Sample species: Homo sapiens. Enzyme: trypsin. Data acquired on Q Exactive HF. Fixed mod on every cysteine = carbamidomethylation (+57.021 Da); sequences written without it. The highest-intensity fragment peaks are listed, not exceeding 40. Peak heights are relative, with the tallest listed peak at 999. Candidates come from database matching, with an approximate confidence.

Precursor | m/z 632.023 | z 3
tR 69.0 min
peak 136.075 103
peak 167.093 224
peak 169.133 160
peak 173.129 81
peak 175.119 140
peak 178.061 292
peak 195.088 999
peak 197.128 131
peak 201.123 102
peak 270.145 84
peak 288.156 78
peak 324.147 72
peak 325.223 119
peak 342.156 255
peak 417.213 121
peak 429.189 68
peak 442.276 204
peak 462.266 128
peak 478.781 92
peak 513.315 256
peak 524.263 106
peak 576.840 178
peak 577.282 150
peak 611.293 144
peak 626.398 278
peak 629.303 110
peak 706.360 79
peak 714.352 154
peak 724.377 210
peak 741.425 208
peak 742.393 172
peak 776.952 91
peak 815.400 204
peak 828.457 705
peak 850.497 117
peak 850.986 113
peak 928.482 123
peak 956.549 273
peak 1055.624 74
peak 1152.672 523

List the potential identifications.
GHFSISIPVKSDIAPVAR, 99%

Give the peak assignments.
195.088 is b2, 828.457 is y8, 1152.672 is y11, 626.398 is y6, 956.549 is y9, 513.315 is y5, 342.156 is b3, 167.093 is a2, 724.377 is b7-H2O, 741.425 is y7, 442.276 is y4, 576.840 is y11++, 742.393 is b7, 169.133 is int(PV-CO), 611.293 is b6-H2O, 175.119 is y1, 197.128 is int(PV), 325.223 is int(PVK), 850.497 is y16++, 629.303 is b6, 524.263 is b5-H2O, 201.123 is int(SI), 478.781 is y9++, 776.952 is y15++, 270.145 is int(SIS-H2O), 173.129 is int(SI-CO), 288.156 is int(SIS), 1055.624 is y10, 324.147 is b3-H2O, 429.189 is b4

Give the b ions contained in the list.
b2, b3, b4, b6 and b7.

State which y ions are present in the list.
y1, y4, y5, y6, y7, y8, y9, y10, y11, y15 and y16.